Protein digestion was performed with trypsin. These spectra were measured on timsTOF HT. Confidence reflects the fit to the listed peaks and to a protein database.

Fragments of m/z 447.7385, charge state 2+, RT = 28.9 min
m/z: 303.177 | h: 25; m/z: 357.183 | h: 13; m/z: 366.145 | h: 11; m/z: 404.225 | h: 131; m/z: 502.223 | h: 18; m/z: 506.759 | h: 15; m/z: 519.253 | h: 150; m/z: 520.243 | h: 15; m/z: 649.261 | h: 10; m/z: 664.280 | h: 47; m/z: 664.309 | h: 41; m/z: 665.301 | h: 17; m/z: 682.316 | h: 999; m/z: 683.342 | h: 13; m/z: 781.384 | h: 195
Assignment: IVYDTQR
Assignment confidence: confident, 98%
Elemental formula: C39H63N11O13
Theoretical neutral mass: 893.4607 Da
Bond coverage: 5 of 6
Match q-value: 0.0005
Measured neutral mass: 893.462 Da
Peaks accounted for: [(303.177, "y(2)+"), (404.225, "y(3)+"), (502.223, "y(4)-NH3+"), (519.253, "y(4)+"), (664.309, "y(5)-H2O+"), (682.316, "y(5)+"), (781.384, "y(6)+")]